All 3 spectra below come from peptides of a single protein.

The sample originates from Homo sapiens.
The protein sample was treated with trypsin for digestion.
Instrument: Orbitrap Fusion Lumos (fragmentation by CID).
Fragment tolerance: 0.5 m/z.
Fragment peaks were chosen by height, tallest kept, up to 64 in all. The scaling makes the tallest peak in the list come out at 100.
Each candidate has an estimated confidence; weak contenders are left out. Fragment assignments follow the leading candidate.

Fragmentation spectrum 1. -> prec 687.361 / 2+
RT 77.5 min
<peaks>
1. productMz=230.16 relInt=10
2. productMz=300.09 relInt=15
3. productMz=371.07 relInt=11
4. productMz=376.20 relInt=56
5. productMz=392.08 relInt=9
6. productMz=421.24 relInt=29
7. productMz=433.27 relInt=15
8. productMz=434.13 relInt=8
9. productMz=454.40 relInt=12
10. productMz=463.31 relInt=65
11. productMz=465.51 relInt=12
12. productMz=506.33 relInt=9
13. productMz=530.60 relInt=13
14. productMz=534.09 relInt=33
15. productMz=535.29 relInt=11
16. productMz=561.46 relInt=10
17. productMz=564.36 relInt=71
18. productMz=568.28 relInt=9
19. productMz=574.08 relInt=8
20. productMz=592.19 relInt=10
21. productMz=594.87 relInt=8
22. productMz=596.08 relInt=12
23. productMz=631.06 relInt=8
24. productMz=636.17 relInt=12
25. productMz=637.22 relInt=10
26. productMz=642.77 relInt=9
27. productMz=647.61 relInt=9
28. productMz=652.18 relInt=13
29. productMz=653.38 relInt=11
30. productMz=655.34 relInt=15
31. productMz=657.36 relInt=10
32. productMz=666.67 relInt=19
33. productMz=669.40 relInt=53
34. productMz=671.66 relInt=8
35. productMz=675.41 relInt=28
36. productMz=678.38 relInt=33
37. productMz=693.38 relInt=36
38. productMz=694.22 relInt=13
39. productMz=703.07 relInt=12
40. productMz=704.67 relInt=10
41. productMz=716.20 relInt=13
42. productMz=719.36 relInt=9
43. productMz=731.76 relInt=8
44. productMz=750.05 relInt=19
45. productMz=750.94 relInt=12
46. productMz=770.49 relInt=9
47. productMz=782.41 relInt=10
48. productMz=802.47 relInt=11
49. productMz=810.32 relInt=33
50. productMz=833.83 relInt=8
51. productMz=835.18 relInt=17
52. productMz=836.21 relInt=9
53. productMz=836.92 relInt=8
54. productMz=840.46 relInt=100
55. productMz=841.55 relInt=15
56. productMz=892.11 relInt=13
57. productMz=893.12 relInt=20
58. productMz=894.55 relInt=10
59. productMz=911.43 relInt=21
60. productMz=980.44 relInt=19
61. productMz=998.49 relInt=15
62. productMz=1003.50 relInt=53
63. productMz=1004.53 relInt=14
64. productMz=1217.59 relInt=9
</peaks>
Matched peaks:
- y1, 376.20
- y2, 463.31
- y3, 564.36
- y4, 693.38
- y5, 840.46
- y6, 1003.50
- b3, 300.09
- b4, 371.07
- b5, 534.09
- b7, 810.32
- b8, 911.43
- b9, 998.49
- y4-18, 675.41
- b9-18, 980.44
- parent-18(2+), 678.38
- b5 iso1, 535.29
- y4 iso1, 694.22
- y5 iso1, 841.55
- y6 iso1, 1004.53
Peptide call: IDAAYFETSK(+229.16)
Confidence: 99%

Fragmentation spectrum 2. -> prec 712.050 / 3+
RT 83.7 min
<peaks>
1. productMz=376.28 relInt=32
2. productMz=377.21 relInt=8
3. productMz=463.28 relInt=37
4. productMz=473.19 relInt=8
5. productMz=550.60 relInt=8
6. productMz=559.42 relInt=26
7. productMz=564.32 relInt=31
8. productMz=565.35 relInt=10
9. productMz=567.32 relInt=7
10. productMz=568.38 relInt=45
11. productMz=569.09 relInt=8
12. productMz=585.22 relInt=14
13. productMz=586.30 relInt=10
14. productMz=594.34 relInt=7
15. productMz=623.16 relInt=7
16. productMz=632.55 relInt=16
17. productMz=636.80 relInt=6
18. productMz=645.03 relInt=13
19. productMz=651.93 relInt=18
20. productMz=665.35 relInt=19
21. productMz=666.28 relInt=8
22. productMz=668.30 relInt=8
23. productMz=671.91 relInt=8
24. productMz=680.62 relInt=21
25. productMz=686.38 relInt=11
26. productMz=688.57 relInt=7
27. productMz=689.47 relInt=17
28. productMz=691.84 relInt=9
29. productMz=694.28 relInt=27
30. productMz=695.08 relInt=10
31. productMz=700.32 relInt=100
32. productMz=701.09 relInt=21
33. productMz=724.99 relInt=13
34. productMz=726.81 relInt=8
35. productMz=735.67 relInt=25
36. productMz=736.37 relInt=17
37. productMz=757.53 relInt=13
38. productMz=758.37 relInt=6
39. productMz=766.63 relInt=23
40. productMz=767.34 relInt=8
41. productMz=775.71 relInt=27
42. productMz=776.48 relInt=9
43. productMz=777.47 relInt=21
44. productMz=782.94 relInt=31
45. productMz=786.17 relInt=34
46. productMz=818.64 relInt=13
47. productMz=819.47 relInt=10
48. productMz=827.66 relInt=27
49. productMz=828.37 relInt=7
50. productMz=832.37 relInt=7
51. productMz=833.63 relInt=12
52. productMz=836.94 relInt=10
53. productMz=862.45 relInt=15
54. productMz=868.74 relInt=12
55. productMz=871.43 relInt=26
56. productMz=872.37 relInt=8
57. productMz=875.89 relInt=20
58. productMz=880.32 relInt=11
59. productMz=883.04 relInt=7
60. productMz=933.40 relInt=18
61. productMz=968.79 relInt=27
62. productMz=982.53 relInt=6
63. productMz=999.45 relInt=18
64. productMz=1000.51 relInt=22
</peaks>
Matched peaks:
- y1, 376.28
- y2, 463.28
- y3, 564.32
- y4, 665.35
- y5, 736.37
- y9(2+), 568.38
- y10(2+), 632.55
- y11(2+), 689.47
- y12(2+), 724.99
- y14(2+), 832.37
- b5, 585.22
- b6, 686.38
- b8, 871.43
- b9, 999.45
- b13(2+), 700.32
- b15(2+), 786.17
- b5-18, 567.32
- b6-18, 668.30
- b9-17, 982.53
- y1 iso1, 377.21
- y3 iso1, 565.35
- y4 iso1, 666.28
- b8 iso1, 872.37
Peptide call: LAWTLTANQPSSQATTSK(+229.16)
Confidence: 99%

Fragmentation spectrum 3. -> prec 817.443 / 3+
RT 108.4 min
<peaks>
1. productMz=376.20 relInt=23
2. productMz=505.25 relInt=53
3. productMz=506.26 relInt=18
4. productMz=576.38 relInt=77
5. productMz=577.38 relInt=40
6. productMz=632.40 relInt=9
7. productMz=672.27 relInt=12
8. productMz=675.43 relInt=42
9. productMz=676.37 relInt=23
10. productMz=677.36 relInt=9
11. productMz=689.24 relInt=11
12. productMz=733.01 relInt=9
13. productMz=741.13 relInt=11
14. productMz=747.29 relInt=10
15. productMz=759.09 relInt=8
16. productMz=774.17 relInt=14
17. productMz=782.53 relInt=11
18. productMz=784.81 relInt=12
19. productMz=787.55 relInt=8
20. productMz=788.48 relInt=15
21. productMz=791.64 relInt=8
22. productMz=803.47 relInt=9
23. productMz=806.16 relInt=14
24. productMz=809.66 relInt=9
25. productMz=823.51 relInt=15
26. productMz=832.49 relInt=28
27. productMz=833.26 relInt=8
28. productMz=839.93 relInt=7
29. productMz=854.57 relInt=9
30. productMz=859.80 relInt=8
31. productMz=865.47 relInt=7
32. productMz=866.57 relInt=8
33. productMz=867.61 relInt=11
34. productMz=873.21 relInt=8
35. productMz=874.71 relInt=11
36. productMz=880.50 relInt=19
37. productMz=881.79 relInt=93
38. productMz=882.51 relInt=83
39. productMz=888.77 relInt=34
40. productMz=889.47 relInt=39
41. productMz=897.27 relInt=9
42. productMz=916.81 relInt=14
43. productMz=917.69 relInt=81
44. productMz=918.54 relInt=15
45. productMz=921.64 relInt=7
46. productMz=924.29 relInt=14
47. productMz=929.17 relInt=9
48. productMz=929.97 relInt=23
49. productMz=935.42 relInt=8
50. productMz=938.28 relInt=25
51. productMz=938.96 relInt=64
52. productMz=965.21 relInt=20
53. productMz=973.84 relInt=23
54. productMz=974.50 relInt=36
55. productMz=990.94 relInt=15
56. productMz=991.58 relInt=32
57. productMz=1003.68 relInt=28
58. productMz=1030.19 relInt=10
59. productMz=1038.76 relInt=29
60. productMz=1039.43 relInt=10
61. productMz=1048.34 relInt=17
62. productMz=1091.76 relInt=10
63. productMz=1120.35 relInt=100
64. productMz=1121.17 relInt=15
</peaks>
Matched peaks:
- y1, 376.20
- y2, 505.25
- y3, 576.38
- y4, 675.43
- y5, 788.48
- y6, 935.42
- y10(2+), 733.01
- y11(2+), 782.53
- y13(2+), 881.79
- b7, 689.24
- b16(2+), 888.77
- b17(2+), 938.28
- b18(2+), 973.84
- b7-17, 672.27
- y2 iso1, 506.26
- y4 iso1, 676.37
Peptide call: VIGSNFAPTVERDEFLVAEK(+229.16)
Confidence: 99%

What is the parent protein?
Gamma-tubulin complex component 3 (TUBGCP3, Q96CW5).

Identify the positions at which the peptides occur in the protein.
VIGSNFAPTVERDEFLVAEK (38-57), LAWTLTANQPSSQATTSK (203-220), IDAAYFETSK (534-543).

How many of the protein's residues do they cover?
They cover 48 of 907 residues (5%).